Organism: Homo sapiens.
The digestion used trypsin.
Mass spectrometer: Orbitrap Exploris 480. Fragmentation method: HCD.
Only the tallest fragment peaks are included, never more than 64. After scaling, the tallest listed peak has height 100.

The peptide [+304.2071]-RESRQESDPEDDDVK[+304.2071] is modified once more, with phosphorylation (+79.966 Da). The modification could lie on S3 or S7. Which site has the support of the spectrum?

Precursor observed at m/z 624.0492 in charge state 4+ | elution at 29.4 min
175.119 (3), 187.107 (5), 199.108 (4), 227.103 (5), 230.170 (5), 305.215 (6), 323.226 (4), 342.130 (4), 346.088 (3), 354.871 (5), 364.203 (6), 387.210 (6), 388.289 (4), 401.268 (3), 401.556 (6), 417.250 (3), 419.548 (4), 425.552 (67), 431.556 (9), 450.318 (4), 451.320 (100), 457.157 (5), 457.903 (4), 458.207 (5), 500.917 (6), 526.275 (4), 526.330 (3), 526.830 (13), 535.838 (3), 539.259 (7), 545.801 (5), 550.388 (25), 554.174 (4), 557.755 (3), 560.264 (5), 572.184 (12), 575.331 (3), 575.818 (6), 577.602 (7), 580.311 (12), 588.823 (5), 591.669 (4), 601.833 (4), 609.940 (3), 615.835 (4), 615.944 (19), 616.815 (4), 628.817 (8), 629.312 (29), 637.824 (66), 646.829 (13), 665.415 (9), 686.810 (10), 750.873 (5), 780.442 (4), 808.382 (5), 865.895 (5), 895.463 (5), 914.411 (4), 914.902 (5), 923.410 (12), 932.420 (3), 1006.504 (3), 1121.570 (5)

The modification is assigned to S7: [+304.2071]-RESRQES[+79.9663]DPEDDDVK[+304.2071]. Looking at b6^3 at 364.203, b4^2 at 417.250 and b6^2 at 545.801, the match is with S7, not with S3.

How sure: 0.98
Peaks accounted for: int PE-CO at 199.108; int PE at 227.103; tag ion at 305.215; int DPE at 342.130; int DDD at 346.088; b6^3 at 364.203; b4^2 at 417.250; y1 at 451.320; int DPED at 457.157; b8^3 at 458.207; b6^2 at 545.801; y2 at 550.388; int PEDDD at 572.184; b7-H3PO4^2 at 580.311; b8-H3PO4^2 at 637.824; y3 at 665.415; b8^2 at 686.810; b10-H3PO4^2 at 750.873; y4 at 780.442; b11-H3PO4^2 at 808.382; b12-H3PO4^2 at 865.895; y5 at 895.463; b12^2 at 914.902; b13-H3PO4^2 at 923.410; y6-H2O at 1006.504; y7 at 1121.570